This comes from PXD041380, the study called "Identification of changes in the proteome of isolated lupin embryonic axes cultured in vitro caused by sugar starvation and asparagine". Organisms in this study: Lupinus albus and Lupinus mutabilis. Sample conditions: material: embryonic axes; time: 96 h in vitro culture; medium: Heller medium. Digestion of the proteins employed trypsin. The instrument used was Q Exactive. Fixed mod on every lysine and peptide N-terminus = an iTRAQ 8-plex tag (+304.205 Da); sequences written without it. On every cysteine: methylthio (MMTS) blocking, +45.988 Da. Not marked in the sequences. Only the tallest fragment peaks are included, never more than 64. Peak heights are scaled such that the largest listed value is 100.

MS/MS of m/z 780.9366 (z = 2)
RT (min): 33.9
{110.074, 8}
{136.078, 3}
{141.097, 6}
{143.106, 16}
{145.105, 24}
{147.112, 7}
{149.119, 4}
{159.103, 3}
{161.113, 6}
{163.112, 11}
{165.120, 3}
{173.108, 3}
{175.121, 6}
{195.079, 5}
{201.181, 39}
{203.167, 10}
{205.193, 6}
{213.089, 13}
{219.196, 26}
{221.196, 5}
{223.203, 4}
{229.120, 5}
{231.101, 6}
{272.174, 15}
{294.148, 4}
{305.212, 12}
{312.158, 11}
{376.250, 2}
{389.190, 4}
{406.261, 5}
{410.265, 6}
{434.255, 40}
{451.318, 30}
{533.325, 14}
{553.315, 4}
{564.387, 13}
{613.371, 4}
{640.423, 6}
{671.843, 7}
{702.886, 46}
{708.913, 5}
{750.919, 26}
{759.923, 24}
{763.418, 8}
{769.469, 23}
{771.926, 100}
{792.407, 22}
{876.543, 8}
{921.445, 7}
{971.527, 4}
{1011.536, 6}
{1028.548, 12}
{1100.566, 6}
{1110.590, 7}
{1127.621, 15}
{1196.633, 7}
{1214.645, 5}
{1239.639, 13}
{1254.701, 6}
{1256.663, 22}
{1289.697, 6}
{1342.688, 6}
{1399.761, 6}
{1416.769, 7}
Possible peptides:
1. EVSGDEIVRPR (prob. 99%)
PTMs: only the fixed ones; Mass error: +0.8 ppm; Share of listed intensity explained: 38%; Cleavages seen: 6 of 10; Neutral mass: 1559.859 Da
Marked peaks:
y1	175.121
y2	272.174
tag ion	305.212
a1	406.261
y3-H2O	410.265
b1	434.255
b2	533.325
y5	640.423
y6	769.469
parent-H2O 2+	771.926
b5	792.407
b6	921.445
y9-NH3	1011.536
y9	1028.548
y10-NH3	1110.590
y10	1127.621
b9	1289.697